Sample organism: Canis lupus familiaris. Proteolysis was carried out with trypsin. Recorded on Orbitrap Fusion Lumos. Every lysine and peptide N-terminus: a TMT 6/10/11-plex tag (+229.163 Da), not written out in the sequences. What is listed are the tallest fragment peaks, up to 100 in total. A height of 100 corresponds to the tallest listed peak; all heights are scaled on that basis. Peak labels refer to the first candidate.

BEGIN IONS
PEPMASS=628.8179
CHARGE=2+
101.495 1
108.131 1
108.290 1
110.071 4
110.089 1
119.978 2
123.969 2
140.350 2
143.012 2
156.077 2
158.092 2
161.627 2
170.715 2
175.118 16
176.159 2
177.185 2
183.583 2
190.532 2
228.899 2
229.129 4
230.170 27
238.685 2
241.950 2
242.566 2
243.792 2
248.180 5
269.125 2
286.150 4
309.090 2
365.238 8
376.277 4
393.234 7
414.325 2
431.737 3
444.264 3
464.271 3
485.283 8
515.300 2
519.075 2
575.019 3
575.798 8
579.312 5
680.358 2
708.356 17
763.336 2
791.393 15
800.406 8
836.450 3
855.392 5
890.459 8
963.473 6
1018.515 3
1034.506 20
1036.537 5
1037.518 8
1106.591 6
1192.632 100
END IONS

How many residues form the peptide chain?
It contains 7 residues.

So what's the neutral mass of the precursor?
1255.621 Da; that is (m/z − 1.00728) times 2.

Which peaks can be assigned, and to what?
m/z 175.12: y1 +R
m/z 393.23: b1 +Y
m/z 579.31: b2 +W
m/z 708.36: b3 +E
m/z 855.39: b4 +M[Oxidation]
m/z 158.09: y1-NH3
m/z 286.15: y2-NH3
m/z 485.28: y4-CH4SO
m/z 800.41: y6-CH4SO
m/z 791.39: b4-CH4SO
m/z 890.46: b5-CH4SO
m/z 1018.52: b6-CH4SO
m/z 365.24: a1
m/z 680.36: a3
m/z 230.17: tag ion

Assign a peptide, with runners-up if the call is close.
- YWEM[Oxidation]VQR: 0.95

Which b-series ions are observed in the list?
b1, b2, b3 and b4.

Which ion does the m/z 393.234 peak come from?
You are looking at b1 at m/z 393.234, which corresponds to the first residue (Y), charge 1+.

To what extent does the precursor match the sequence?
Calculated m/z 628.8184 implies an error of -0.8 ppm.

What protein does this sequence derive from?
Acetyl-coenzyme A synthetase (A0A8C0SE69), residues 548 to 554; the same sequence is also encoded elsewhere (other genes: 5).